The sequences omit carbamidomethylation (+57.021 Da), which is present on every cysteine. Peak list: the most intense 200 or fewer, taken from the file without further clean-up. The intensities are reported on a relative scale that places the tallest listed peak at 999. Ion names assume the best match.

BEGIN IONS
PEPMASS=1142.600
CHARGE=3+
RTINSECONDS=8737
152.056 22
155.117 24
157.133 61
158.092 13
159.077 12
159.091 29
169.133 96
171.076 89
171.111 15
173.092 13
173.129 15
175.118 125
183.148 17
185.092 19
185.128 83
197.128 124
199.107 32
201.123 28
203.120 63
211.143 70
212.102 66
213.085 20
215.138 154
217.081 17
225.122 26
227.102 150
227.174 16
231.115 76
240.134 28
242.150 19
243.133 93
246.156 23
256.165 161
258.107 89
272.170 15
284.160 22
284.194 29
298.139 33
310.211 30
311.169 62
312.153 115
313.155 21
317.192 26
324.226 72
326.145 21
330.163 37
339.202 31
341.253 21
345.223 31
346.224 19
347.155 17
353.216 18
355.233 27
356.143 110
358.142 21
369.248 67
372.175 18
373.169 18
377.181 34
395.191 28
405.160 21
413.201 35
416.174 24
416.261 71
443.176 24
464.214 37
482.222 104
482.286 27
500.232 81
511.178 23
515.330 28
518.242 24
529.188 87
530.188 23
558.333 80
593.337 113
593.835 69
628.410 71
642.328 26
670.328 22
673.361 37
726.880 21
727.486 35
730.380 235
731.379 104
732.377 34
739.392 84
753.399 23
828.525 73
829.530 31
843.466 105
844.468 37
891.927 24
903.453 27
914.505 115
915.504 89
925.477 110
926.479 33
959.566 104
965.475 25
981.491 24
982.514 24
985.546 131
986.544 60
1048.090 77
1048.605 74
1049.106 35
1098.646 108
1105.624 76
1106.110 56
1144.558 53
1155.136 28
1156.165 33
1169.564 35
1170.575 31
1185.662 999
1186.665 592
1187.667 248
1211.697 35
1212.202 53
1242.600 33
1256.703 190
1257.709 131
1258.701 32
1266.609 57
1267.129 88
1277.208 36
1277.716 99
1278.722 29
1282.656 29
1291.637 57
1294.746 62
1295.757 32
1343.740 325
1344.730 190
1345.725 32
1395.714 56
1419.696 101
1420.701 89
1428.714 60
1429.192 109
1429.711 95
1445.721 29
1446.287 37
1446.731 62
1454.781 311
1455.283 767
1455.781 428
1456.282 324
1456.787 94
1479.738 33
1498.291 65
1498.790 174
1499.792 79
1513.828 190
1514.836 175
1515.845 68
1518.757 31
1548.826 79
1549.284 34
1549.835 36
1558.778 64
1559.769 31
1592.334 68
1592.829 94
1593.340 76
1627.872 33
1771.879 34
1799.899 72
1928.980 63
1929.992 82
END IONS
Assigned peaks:
175.12 → y(1) +R
345.22 → y(3) +GL
416.26 → y(4) +A
515.33 → y(5) +V
628.41 → y(6) +L
727.49 → y(7) +V
828.53 → y(8) +T
959.57 → y(9) +M
1185.66 → y(11) +PE
593.34 → y(11)^2
1256.70 → y(12) +A
1343.74 → y(13) +S
1513.83 → y(15) +GL
1048.09 → y(20)^2
1105.62 → y(21)^2 +D
1155.14 → y(22)^2 +V
1211.70 → y(23)^2 +L
1277.21 → y(24)^2 +M
1454.78 → y(27)^2 +PEE
1498.29 → y(28)^2 +S
1548.83 → y(29)^2 +T
1592.33 → y(30)^2 +S
243.13 → b(2) +EL
330.16 → b(3) +S
518.24 → b(5) +TS
1799.90 → b(16)
158.09 → y(1)-NH3
1446.29 → y(27)-NH3^2
225.12 → b(2)-H2O
312.15 → b(3)-H2O
413.20 → b(4)-H2O
500.23 → b(5)-H2O
891.93 → b(16)-NH3^2
215.14 → a(2)
1771.88 → a(16)
159.08 → int SA
171.11 → int LG
173.13 → int LS-CO
185.09 → int SP
199.11 → int PE-CO
201.12 → int LS
227.10 → int PE
227.17 → int LL
242.15 → int QL
284.19 → int LLG
298.14 → int APE
355.23 → int QLL
356.14 → int PEE
358.14 → int PEM
373.17 → int STSP
443.18 → int SPEE
313.16 → b(3)-H2O 13C
593.84 → y(11)^2 13C
829.53 → y(8) 13C
1186.67 → y(11) 13C
1187.67 → y(11) 13C2
1212.20 → y(23)^2 13C
1257.71 → y(12) 13C
1277.72 → y(24)^2 13C
1455.28 → y(27)^2 13C
1455.78 → y(27)^2 13C2
1456.28 → y(27)^2 13C3
1498.79 → y(28)^2 13C
1514.84 → y(15) 13C
1515.85 → y(15) 13C2
1592.83 → y(30)^2 13C
1593.34 → y(30)^2 13C2
Top hit: ELSTSPEEMLVDRAQLLGLSAPEMTVLVAGLR 0.99
Formula: C148H253N39O49S2; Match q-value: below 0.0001; Protein: Catalase-peroxidase (katG, Q5LLG6); Residues: 593-624; Protein's organism: Ruegeria pomeroyi; Measured neutral mass: 3424.778 Da; Order not fixed by the main ion series: E1-L2, P6-E8, R13-L16, G18-L19, P22-E23, G30-L31
Probable second peptide in the scan: AIALVTPNNPGGVEYPAELVGAFYDLAAEHGLR [z=3] - b(2) 185.13, b(3) 256.17, b(4) 369.25, y(7) 753.40, y(11) 1291.64, y(13) 1419.70, y(14) 1518.76, y(18) 1928.98

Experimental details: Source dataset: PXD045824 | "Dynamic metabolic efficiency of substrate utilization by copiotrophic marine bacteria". The study's record names Alteromonas macleodii and Ruegeria pomeroyi DSS-3. Conditions of this sample: strain: DSS-3; material: cells; medium: glucose + acetate. Protease: trypsin. Data were collected on Orbitrap Fusion.